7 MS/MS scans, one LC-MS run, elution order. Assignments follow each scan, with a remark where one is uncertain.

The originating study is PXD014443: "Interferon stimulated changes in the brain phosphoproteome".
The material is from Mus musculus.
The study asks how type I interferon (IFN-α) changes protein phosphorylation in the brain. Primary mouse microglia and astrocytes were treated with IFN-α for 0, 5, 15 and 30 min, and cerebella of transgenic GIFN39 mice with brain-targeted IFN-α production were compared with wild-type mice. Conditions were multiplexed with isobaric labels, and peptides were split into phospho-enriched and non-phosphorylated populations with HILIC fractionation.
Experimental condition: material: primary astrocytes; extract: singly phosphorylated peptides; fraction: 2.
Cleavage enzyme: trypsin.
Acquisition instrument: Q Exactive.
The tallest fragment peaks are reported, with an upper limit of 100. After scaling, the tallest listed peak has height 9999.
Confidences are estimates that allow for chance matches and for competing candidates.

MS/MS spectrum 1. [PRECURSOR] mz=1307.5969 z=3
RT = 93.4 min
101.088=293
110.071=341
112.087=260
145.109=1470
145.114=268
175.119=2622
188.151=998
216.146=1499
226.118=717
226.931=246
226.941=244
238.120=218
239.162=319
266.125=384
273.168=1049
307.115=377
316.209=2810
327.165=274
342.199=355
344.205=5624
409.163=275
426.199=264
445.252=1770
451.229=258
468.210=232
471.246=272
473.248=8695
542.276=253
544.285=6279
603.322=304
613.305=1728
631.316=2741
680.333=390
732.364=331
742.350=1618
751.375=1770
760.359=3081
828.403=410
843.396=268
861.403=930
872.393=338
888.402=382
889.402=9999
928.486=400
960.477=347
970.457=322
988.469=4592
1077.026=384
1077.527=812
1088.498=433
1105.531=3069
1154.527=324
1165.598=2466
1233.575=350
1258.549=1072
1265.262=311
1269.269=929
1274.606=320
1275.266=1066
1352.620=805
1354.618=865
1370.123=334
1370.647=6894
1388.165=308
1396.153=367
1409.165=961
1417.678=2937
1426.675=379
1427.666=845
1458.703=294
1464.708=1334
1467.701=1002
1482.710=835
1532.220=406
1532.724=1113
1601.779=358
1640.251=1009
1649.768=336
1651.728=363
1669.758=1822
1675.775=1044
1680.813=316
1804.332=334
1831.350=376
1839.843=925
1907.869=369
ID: (+144.10)-AGAEASEEVPQTSLSSARPGT(+79.97)PSDHQPQEATQFER as its M+1 isotope
Probability correct: 45%
Alternative assignments: (+144.10)-AGAEASEEVPQ(+0.98)TSLSS(+79.97)ARPGTPSDHQPQEATQFER 35%; (+144.10)-AGAEASEEVPQTSLSS(+79.97)ARPGTPSDHQPQEATQFER as its M+1 isotope 15%
Source protein: GRB10-interacting GYF protein 2 (Gigyf2, Q6Y7W8)
Fragment matches for the leading candidate: 175.119 = y1; 451.229 = y3; 226.118 = y3^2; 680.333 = y5; 751.375 = y6; 1105.531 = y9; 1233.575 = y10; 1370.647 = y11; 1669.758 = y14; 216.146 = b1; 273.168 = b2; 344.205 = b3; 473.248 = b4; 544.285 = b5; 631.316 = b6; 760.359 = b7; 889.402 = b8; 988.469 = b9; 1601.779 = b15; 1088.498 = y9-NH3; 1417.678 = y26-H3PO4^2; 613.305 = b6-H2O; 742.350 = b7-H2O; 970.457 = b9-H2O; 1077.026 = b21-H3PO4^2; 188.151 = a1; 316.209 = a3; 445.252 = a4; 603.322 = a6; 732.364 = a7; 861.403 = a8; 960.477 = a9; 1274.606 = parent-H3PO4^3; 266.125 = internal HQ; 327.165 = internal PQT; 426.199 = internal PQEA; 110.071 = immonium H; 112.087 = immonium R-NH3; 145.109 = tag ion; 1077.527 = b21-H3PO4^2 isotope

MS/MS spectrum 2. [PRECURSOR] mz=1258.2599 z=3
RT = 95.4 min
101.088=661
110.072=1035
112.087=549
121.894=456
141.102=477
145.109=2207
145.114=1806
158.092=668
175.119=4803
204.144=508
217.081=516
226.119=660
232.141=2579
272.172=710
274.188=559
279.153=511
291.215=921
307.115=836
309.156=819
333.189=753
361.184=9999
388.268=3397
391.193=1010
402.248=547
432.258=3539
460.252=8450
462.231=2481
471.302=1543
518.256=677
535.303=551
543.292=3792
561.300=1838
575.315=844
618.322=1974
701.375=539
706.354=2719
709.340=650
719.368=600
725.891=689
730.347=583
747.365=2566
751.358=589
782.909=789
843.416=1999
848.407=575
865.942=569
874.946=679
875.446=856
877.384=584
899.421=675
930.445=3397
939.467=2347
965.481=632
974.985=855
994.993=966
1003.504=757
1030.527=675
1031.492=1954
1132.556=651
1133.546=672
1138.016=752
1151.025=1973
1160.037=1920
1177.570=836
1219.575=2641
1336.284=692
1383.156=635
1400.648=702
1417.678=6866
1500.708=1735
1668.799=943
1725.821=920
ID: (+144.10)-SEVTGETSLEK(+144.10)NGQEAGPAT(+79.97)PTSTTSHMLASER as its M+1 isotope
Probability correct: 99%
Alternative assignments: none close
Molecular formula: C146[13C]6H252N43[15N]2O62PS
Bond coverage: 22 of 32
Order not fixed by the main ion series: S8-E10, K11-Q14, P18-T20, P21-T22, S23-T24, S31-E32
Fragment matches: 175.119 = y1; 391.193 = y3; 462.231 = y4; 575.315 = y5; 706.354 = y6; 843.416 = y7; 930.445 = y8; 1031.492 = y9; 1219.575 = y11; 1417.678 = y13; 709.340 = y13^2; 232.141 = b1; 361.184 = b2; 460.252 = b3; 561.300 = b4; 618.322 = b5; 747.365 = b6; 848.407 = b7; 1177.570 = b10; 874.946 = b14^2; 939.467 = b15^2; 974.985 = b16^2; 1003.504 = b17^2; 158.092 = y1-NH3; 279.153 = y5-H2O^2; 1400.648 = y13-NH3; 1500.708 = y14-H3PO4; 1668.799 = y16-H3PO4; 1725.821 = y17-H3PO4; 543.292 = b4-H2O; 865.942 = b14-H2O^2; 994.993 = b17-NH3^2; 204.144 = a1; 333.189 = a2; 432.258 = a3; 719.368 = a6; 217.081 = internal SE; 226.119 = internal AGP; 402.248 = internal EK(+144.10); 110.072 = immonium H; 112.087 = immonium R-NH3; 145.109 = tag ion; 875.446 = b14^2 isotope

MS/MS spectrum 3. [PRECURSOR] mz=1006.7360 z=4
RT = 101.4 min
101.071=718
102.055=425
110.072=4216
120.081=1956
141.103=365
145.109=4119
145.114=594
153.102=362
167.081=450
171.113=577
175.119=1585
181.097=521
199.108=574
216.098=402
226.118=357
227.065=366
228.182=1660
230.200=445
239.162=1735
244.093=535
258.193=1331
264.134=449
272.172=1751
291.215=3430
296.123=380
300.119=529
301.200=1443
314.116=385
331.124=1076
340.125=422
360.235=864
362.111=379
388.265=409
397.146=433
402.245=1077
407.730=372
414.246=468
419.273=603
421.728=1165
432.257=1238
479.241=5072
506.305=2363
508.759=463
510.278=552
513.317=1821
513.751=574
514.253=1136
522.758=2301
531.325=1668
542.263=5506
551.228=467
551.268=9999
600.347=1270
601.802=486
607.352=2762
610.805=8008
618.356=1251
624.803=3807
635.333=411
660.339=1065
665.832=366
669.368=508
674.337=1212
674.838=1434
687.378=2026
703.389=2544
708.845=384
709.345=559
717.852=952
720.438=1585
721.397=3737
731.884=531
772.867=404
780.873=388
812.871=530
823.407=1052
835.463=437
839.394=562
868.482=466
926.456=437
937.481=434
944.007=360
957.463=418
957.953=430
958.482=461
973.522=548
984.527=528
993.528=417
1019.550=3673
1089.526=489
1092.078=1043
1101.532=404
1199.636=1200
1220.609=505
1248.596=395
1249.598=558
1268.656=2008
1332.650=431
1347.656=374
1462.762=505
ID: (+144.10)-LSSVSSHDSGFVSQDPTYSK(+144.10)PPS(+79.97)PM(+15.99)PSDITSQK(+144.10) as its M+2 isotope
Probability correct: 65%
Alternative assignments: (+144.10)-LSSVSSHDSGFVSQDPTY(+79.97)SK(+144.10)PPSPM(+15.99)PSDITSQK(+144.10) as its M+2 isotope 25%
Source protein: Protein MTSS 2 (Mtss2, Q6P9S0)
Fragment matches for the leading candidate: 291.215 = y1; 419.273 = y2; 506.305 = y3; 607.352 = y4; 720.438 = y5; 835.463 = y6; 1019.550 = y8; 510.278 = y8^2; 812.871 = y13^2; 258.193 = b1; 432.257 = b3; 531.325 = b4; 618.356 = b5; 421.728 = b7^2; 479.241 = b8^2; 522.758 = b9^2; 1101.532 = b10; 551.268 = b10^2; 1248.596 = b11; 624.803 = b11^2; 1347.656 = b12; 674.337 = b12^2; 717.852 = b13^2; 839.394 = b15^2; 402.245 = y2-NH3; 1199.636 = y10-CH4SO; 1332.650 = y11-H3PO4; 780.873 = y13-CH4SO^2; 414.246 = b3-H2O; 513.317 = b4-H2O; 600.347 = b5-H2O; 687.378 = b6-H2O; 513.751 = b9-H2O^2; 542.263 = b10-H2O^2; 708.845 = b13-H2O^2; 230.200 = a1; 1220.609 = a11; 171.113 = internal PT-CO; 181.097 = internal PT-H2O; 199.108 = internal PT; 216.098 = internal SQ; 244.093 = internal QD; 300.119 = internal PSD; 331.124 = internal SQD; 340.125 = internal SHD; 360.235 = internal SK(+144.10); 362.111 = internal PPS(+79.97); 397.146 = internal HDSG; 514.253 = internal PSDIT; 721.397 = internal PTYSK(+144.10); 101.071 = immonium Q; 110.072 = immonium H; 120.081 = immonium F; 145.109 = tag ion; 674.838 = b12^2 isotope; 709.345 = b13-H2O^2 isotope; 1249.598 = b11 isotope

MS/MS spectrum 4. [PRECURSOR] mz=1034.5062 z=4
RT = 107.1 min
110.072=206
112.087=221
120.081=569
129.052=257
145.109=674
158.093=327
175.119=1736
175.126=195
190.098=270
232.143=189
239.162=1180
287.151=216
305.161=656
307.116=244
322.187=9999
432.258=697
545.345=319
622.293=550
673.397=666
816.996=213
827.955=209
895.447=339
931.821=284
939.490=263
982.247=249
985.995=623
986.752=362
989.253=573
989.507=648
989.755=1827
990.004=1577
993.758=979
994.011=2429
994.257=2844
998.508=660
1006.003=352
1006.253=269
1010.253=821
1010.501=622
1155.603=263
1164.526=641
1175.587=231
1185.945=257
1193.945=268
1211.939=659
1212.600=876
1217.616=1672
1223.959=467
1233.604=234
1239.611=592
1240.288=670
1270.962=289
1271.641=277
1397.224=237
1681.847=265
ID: (+144.10)-SSILQHERPVSIYQSSIDRSLERPSSSAS(+79.97)M(+15.99)AGDFR as its M+1 isotope
Probability correct: 10%
Alternative assignments: (+144.10)-SSILQHERPVSIYQSSIDRSLERPSSS(+79.97)ASM(+15.99)AGDFR as its M+1 isotope 10%; (+144.10)-SSILQHERPVSIYQSSIDRSLERPSS(+79.97)SASM(+15.99)AGDFR as its M+1 isotope 10%; (+144.10)-SSILQHERPVSIYQSSIDRS(+79.97)LERPSSSASM(+15.99)AGDFR as its M+1 isotope 5%
Fragment matches for the leading candidate: 175.119 = y1; 322.187 = y2; 232.143 = b1; 432.258 = b3; 545.345 = b4; 673.397 = b5; 939.490 = b7; 827.955 = b13^2; 158.093 = y1-NH3; 305.161 = y2-NH3; 110.072 = immonium H; 112.087 = immonium R-NH3; 120.081 = immonium F; 145.109 = tag ion

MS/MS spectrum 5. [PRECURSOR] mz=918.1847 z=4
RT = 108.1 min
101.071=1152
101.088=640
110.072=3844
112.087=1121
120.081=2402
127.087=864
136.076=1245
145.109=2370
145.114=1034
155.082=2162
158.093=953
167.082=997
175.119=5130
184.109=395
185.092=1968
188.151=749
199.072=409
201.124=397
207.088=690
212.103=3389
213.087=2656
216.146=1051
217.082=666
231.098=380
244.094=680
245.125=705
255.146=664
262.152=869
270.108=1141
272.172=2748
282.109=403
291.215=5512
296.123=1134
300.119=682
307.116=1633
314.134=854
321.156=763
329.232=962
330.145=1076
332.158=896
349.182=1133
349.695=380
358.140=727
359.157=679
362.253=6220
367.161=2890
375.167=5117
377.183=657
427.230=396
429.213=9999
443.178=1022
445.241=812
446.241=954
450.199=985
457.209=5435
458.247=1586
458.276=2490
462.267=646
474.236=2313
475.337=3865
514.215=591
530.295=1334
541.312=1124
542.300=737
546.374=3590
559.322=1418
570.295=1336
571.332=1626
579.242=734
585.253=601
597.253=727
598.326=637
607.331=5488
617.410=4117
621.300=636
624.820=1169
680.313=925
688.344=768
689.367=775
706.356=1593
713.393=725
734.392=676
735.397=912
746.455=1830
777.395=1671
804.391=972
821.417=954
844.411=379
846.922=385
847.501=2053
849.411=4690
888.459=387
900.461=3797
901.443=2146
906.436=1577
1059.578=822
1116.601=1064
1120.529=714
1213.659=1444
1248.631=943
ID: (+144.10)-ALETM(+15.99)AEQTTDVVHS(+79.97)PSTDTTPGPDTEAALAK(+144.10) as its M+1 isotope
Probability correct: 35%
Alternative assignments: (+144.10)-ALETM(+15.99)AEQT(+79.97)TDVVHSPSTDTTPGPDTEAALAK(+144.10) as its M+1 isotope 30%; (+144.10)-ALETM(+15.99)AEQTT(+79.97)DVVHSPSTDTTPGPDTEAALAK(+144.10) as its M+1 isotope 15%; (+144.10)-ALETM(+15.99)AEQTTDVVHSPSTDTT(+79.97)PGPDTEAALAK(+144.10) as its M+1 isotope 5%
Source protein: Microtubule-associated protein 4 (Map4, P27546)
Fragment matches for the leading candidate: 291.215 = y1; 362.253 = y2; 475.337 = y3; 546.374 = y4; 617.410 = y5; 746.455 = y6; 847.501 = y7; 1059.578 = y9; 530.295 = y9^2; 1116.601 = y10; 1213.659 = y11; 607.331 = y11^2; 216.146 = b1; 329.232 = b2; 458.276 = b3; 559.322 = b4; 706.356 = b5; 777.395 = b6; 906.436 = b7; 598.326 = y11-H2O^2; 541.312 = b4-H2O; 688.344 = b5-H2O; 713.393 = b6-CH4SO; 188.151 = a1; 270.108 = internal GPD; 296.123 = internal PDT-H2O; 314.134 = internal PDT; 359.157 = internal EQT; 367.161 = internal PGPD; 443.178 = internal PDTE; 514.215 = internal PDTEA; 585.253 = internal PDTEAA; 597.253 = internal PGPDTE; 101.071 = immonium Q; 110.072 = immonium H; 145.109 = tag ion

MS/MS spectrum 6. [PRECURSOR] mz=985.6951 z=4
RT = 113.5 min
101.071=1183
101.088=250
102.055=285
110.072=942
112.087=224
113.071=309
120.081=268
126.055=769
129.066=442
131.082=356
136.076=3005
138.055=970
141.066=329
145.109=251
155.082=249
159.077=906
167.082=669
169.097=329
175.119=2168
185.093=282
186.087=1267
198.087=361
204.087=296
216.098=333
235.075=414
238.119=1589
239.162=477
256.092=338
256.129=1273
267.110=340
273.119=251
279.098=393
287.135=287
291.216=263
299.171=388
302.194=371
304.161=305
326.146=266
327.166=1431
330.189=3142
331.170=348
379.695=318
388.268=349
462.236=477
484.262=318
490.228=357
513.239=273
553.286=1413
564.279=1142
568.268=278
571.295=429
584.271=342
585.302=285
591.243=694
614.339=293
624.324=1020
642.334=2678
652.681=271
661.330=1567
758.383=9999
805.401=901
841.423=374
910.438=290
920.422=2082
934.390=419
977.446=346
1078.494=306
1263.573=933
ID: (+144.10)-GQPGSAYDGTGQPSAAYLSM(+15.99)SQGAVANANST(+79.97)PPPYER as its M+2 isotope
Probability correct: 55%
Alternative assignments: (+144.10)-GQPGSAYDGTGQPSAAYLSM(+15.99)SQGAVANANS(+79.97)TPPPYER as its M+2 isotope 10%; (+144.10)-GQPGSAYDGTGQPS(+79.97)AAYLSM(+15.99)SQGAVANANSTPPPYER as its M+2 isotope 5%; (+144.10)-GQPGSAYDGTGQPSAAYLSM(+15.99)S(+79.97)QGAVANANSTPPPYER as its M+2 isotope 5%
Fragment matches for the leading candidate: 175.119 = y1; 304.161 = y2; 564.279 = y4; 661.330 = y5; 331.170 = y5^2; 758.383 = y6; 379.695 = y6^2; 330.189 = b2; 484.262 = b4; 571.295 = b5; 642.334 = b6; 805.401 = b7; 920.422 = b8; 977.446 = b9; 1078.494 = b10; 1263.573 = b12; 287.135 = y2-NH3; 841.423 = y7-H3PO4; 553.286 = b5-H2O; 624.324 = b6-H2O; 302.194 = a2; 614.339 = a6; 129.066 = internal GA; 131.082 = internal SA-CO; 141.066 = internal SA-H2O; 155.082 = internal PG; 159.077 = internal SA; 167.082 = internal PS-H2O; 185.093 = internal PS; 186.087 = internal GQ; 198.087 = internal SQ-H2O; 216.098 = internal SQ; 235.075 = internal SM(+15.99); 238.119 = internal PSA-H2O; 256.129 = internal PSA; 273.119 = internal SQG; 279.098 = internal YD; 299.171 = internal GAVA; 327.166 = internal PSAA; 490.228 = internal PSAAY; 584.271 = internal PPPYE; 591.243 = internal PGSAYD; 101.071 = immonium Q; 102.055 = immonium E; 112.087 = immonium R-NH3; 136.076 = immonium Y; 145.109 = tag ion

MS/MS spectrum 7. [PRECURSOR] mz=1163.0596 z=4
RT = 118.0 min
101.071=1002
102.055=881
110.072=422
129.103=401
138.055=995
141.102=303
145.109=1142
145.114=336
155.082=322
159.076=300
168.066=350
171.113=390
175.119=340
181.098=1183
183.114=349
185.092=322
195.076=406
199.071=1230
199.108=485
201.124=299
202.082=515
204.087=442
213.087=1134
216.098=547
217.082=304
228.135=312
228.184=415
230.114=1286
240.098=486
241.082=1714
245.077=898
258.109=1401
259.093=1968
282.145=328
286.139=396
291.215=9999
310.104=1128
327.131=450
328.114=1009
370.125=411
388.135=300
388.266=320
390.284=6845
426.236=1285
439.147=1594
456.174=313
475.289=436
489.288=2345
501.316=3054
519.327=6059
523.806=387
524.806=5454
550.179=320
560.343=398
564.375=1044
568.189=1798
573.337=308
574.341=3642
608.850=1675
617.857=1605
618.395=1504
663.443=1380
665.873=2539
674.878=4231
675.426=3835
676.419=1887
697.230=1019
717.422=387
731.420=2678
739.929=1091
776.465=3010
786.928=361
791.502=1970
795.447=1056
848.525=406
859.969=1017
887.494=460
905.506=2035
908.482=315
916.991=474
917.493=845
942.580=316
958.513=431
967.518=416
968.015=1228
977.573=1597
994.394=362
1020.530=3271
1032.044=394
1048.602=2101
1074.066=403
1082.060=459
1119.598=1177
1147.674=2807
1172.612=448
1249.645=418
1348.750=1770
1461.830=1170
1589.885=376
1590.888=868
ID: (+144.10)-FK(+144.10)VQGEAVSNIQENTQTPTVQEES(+79.97)EEEEVDETGVEVK(+144.10) as its M+1 isotope
Probability correct: 40%
Alternative assignments: (+144.10)-FK(+144.10)VQGEAVSNIQENTQT(+79.97)PTVQEESEEEEVDETGVEVK(+144.10) as its M+1 isotope 35%; (+144.10)-FK(+144.10)VQGEAVSNIQENTQTPT(+79.97)VQEESEEEEVDETGVEVK(+144.10) as its M+1 isotope 20%
Source protein: Nascent polypeptide-associated complex subunit alpha (Naca, Q60817)
Fragment matches for the leading candidate: 291.215 = y1; 390.284 = y2; 519.327 = y3; 618.395 = y4; 776.465 = y6; 905.506 = y7; 1020.530 = y8; 1119.598 = y9; 564.375 = b2; 663.443 = b3; 791.502 = b4; 848.525 = b5; 977.573 = b6; 489.288 = b6^2; 1048.602 = b7; 524.806 = b7^2; 1147.674 = b8; 574.341 = b8^2; 617.857 = b9^2; 1348.750 = b10; 674.878 = b10^2; 1461.830 = b11; 731.420 = b11^2; 1589.885 = b12; 795.447 = b12^2; 859.969 = b13^2; 916.991 = b14^2; 967.518 = b15^2; 1082.060 = b17^2; 501.316 = y3-H2O; 887.494 = y7-H2O; 608.850 = b9-H2O^2; 665.873 = b10-H2O^2; 908.482 = b14-NH3^2; 958.513 = b15-H2O^2; 1172.612 = b19-NH3^2; 159.076 = internal TG; 171.113 = internal AV; 181.098 = internal TP-H2O; 183.114 = internal TV-H2O; 199.108 = internal TP; 201.124 = internal TV; 202.082 = internal SN; 216.098 = internal NT; 217.082 = internal DE-CO; 228.135 = internal VQ; 230.114 = internal TQ; 240.098 = internal QE-H2O; 241.082 = internal EE-H2O; 245.077 = internal DE; 258.109 = internal QE; 259.093 = internal EE; 286.139 = internal GVE; 370.125 = internal EEE-H2O; 388.135 = internal EEE; 426.236 = internal PTVQ; 101.071 = immonium Q; 102.055 = immonium E; 145.109 = tag ion; 917.493 = b14^2 isotope; 968.015 = b15^2 isotope; 1590.888 = b12 isotope